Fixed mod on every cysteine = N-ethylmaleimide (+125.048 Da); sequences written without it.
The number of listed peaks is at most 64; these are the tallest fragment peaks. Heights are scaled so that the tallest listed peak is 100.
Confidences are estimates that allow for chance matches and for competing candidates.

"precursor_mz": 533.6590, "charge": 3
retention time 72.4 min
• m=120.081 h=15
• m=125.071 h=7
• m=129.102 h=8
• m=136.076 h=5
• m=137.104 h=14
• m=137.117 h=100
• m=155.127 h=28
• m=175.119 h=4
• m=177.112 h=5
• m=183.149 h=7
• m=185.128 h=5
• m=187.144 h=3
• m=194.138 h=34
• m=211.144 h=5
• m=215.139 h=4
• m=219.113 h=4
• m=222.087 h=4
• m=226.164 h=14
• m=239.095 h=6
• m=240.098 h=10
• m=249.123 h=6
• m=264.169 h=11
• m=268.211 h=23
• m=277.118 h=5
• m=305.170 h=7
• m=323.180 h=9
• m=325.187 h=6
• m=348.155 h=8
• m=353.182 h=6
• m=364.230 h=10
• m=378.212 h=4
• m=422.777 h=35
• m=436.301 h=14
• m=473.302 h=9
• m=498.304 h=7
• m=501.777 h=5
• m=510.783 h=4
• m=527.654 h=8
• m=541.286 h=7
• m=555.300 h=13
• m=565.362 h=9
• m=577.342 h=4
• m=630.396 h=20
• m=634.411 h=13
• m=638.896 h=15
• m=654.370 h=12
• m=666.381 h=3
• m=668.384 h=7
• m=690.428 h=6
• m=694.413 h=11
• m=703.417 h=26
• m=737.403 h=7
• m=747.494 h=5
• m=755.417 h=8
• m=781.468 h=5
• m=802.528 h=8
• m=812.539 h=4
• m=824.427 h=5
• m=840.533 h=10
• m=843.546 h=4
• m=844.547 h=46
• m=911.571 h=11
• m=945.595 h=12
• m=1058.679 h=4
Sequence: GK[+8.0142]EFALTPIK[+8.0142]TELK[+8.0142]
Conf.: very strong
Modified residues: a heavy SILAC label on K2, a heavy SILAC label on K10 and a heavy SILAC label on K14 | Elemental formula: C55[13C]18H123N11[15N]6O21 | Share of listed intensity explained: 71% | Backbone bonds with an ion: 11 of 13 | Source protein: Regulator of chromosome condensation (Rcc1, P25171) | Protein positions: 280-293 | Taxon: Drosophila melanogaster | Observed mass: 1597.955 Da
Identified fragments:
y1 155.127
y2 268.211
y4 498.304
y5 634.411
y6 747.494
y7 844.547
y7(2+) 422.777
y8 945.595
y8(2+) 473.302
y9 1058.679
y10(2+) 565.362
y11(2+) 638.896
y12(2+) 703.417
b2 194.138
b3 323.180
b5 541.286
b6 654.370
b7 755.417
b7(2+) 378.212
b12(2+) 666.381
y1-18 137.117
y12-18(2+) 694.413
b2-17 177.112
b3-18 305.170
b7-18 737.403
prec-18(3+) 527.654
int(PI-28) 183.149
int(AL) 185.128
int(LT-28) 187.144
int(PI) 211.144
int(LT) 215.139
int(FA) 219.113
int(EF-28) 249.123
int(EF) 277.118
int(EFA) 348.155
int(PIK[+8.0142]TE) 577.342
int(PIK[+8.0142]TEL) 690.428
imm F 120.081

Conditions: Species of origin: Drosophila melanogaster. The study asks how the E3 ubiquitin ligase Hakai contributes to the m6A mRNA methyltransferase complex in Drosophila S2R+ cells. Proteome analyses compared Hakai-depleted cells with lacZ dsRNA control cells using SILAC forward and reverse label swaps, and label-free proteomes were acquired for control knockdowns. Digestion was done with trypsin. Recorded with HCD fragmentation (instrument: Q Exactive Plus).